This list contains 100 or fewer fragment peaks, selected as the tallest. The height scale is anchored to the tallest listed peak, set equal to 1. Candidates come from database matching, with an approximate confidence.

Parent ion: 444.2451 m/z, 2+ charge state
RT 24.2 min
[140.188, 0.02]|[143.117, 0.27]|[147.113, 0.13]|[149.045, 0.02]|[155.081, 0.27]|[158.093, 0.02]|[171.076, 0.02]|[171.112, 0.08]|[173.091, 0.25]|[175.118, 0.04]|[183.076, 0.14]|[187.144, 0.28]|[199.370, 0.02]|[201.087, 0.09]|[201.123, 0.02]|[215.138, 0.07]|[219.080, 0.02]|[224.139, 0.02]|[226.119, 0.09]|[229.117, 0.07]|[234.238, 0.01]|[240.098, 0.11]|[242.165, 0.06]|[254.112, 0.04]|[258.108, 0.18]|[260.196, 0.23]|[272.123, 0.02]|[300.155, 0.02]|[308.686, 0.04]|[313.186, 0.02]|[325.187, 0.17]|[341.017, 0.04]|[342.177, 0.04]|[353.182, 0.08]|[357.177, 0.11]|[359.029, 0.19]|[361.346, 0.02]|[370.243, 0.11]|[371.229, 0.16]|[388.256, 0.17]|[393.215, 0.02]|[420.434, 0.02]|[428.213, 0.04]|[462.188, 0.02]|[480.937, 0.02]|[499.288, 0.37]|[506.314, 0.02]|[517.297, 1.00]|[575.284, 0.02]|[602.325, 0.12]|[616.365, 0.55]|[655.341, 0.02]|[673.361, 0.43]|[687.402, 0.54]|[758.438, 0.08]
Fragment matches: internal AV-CO 143.117; y1 147.113; internal AV 171.112; a2 173.091; b2-H2O 183.076; b2 201.087; internal VE-CO 201.123; internal VE 229.117; internal EQ-H2O 240.098; b3-H2O 254.112; internal EQ 258.108; y2 260.196; b3 272.123; internal AVE 300.155; y5++ 308.686; b4-H2O 353.182; internal VEQ 357.177; y3-H2O 370.243; y3-NH3 371.229; y3 388.256; internal AVEQ 428.213; y4-H2O 499.288; y4 517.297; y5 616.365; y6 687.402; y7 758.438
Proposed peptide: EAAVEQLK
Probability: 99%
Mods: none
Matched intensity: 70%
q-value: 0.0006
Neutral mass: 886.476 Da
Stretches of unproven order: none

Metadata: The biological source of the sample is Arabidopsis thaliana. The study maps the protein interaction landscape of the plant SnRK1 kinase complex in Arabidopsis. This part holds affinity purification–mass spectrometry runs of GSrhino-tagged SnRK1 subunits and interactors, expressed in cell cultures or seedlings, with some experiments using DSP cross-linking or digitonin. Protease for the digest: trypsin.